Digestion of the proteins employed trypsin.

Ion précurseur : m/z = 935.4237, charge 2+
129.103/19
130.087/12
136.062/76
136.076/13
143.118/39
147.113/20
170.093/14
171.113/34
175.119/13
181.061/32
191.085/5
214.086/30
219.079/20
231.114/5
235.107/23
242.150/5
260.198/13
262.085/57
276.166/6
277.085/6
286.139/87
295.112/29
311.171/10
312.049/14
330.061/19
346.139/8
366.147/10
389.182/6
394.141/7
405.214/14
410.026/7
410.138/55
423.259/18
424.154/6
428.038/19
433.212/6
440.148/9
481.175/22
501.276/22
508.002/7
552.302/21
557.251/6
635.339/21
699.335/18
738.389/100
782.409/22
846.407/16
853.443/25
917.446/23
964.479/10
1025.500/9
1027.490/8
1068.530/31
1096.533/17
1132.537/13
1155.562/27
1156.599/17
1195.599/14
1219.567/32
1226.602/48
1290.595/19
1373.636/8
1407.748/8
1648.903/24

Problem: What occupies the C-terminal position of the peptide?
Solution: K = lysine.

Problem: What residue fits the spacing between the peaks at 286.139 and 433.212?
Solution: The two peaks differ by 147.073; this matches phenylalanine (F), residue mass 147.068.

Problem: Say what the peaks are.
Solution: 129.103 y1-H2O+; 130.087 y1-NH3+; 136.076 Y immonium; 143.118 a2+; 147.113 y1+; 171.113 b2+; 260.198 y2+; 286.139 b3+; 366.147 internal-FM[Oxidation]A; 405.214 a4+; 410.138 internal-DFM[Oxidation]; 423.259 y3+; 424.154 internal-FM[Oxidation]E; 433.212 b4+; 440.148 internal-M[Oxidation]EY; 481.175 internal-DFM[Oxidation]A; 552.302 y4+; 635.339 y5-CH4SO+; 699.335 y5+; 782.409 y6-CH4SO+; 846.407 y6+; 853.443 y7-CH4SO+; 917.446 y7+; 1027.490 y8-H2O+; 1068.530 y9-CH4SO+; 1132.537 y9+; 1155.562 y10-CH4SO+; 1219.567 y10+; 1226.602 y11-CH4SO+; 1290.595 y11+; 1373.636 y12-CH4SO+

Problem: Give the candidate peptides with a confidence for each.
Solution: AVDFM[Oxidation]ASSQAFM[Oxidation]EYLK
Confidence: very high
Runners-up: none

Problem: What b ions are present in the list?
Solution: b2, b3 and b4.

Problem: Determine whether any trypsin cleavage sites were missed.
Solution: Count: 0.